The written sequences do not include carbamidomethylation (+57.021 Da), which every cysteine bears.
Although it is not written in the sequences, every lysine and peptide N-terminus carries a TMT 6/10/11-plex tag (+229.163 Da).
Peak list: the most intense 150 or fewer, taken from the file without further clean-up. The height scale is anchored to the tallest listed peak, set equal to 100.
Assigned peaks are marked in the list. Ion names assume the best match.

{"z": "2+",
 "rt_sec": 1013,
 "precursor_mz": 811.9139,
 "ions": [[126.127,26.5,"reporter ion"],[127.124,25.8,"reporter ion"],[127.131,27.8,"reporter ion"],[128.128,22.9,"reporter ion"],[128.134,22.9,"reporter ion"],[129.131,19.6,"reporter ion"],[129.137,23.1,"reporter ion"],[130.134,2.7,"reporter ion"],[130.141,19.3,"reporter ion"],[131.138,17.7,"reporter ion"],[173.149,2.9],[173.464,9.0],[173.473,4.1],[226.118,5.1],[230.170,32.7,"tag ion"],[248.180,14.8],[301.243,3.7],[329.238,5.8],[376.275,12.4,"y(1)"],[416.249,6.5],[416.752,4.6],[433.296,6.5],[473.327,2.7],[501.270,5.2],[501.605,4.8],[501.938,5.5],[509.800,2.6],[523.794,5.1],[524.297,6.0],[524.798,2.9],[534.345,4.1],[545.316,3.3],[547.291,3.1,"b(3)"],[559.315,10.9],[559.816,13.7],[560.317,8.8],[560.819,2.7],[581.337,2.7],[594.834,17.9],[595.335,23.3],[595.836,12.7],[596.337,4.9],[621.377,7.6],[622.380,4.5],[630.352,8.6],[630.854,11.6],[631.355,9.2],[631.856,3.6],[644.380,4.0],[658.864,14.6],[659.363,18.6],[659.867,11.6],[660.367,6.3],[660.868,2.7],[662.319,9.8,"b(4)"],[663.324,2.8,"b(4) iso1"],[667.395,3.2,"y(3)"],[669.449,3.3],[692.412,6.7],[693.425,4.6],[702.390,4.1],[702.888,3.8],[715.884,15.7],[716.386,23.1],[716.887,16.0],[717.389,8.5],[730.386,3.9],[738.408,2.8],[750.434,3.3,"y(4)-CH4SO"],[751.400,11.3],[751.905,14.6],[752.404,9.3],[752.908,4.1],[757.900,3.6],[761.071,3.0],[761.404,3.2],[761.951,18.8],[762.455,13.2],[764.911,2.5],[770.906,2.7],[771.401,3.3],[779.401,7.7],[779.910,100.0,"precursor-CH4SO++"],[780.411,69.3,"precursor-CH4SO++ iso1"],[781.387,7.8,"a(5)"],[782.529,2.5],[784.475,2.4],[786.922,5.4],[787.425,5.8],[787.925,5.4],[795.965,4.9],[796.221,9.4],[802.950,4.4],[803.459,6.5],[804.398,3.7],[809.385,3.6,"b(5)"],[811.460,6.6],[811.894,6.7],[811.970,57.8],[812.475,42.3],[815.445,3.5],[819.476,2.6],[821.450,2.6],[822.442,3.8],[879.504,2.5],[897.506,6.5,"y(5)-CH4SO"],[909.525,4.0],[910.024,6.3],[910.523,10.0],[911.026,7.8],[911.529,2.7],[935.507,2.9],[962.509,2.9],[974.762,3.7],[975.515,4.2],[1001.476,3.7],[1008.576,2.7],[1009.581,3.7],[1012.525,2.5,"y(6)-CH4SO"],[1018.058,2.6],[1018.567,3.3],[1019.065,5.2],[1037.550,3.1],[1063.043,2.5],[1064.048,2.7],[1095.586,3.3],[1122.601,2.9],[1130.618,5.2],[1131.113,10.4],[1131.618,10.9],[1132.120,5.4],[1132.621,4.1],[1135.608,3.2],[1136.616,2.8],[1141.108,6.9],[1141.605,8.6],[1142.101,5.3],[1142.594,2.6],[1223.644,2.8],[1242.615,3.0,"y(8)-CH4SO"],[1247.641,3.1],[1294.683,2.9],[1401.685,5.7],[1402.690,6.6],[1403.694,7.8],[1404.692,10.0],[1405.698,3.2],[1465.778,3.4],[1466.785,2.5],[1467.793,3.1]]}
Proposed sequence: STEDFM(ox)YQK
Confidence: very likely, 90%
Alternatives: none found
Bond coverage: 5 of 8
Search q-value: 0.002
Protein match: NADPH--cytochrome P450 reductase (cprA, G0S5R5)
Protein's organism: Chaetomium thermophilum
Measured neutral mass: 1621.813 Da
Order not shown by the fragments: S1-E3, Y7-Q8

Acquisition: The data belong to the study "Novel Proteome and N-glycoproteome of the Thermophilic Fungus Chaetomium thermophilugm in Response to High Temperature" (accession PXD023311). This sample is of Thermochaetoides thermophila origin. For digestion, trypsin was used. Precursors were fragmented using HCD; instrument: Q Exactive Plus.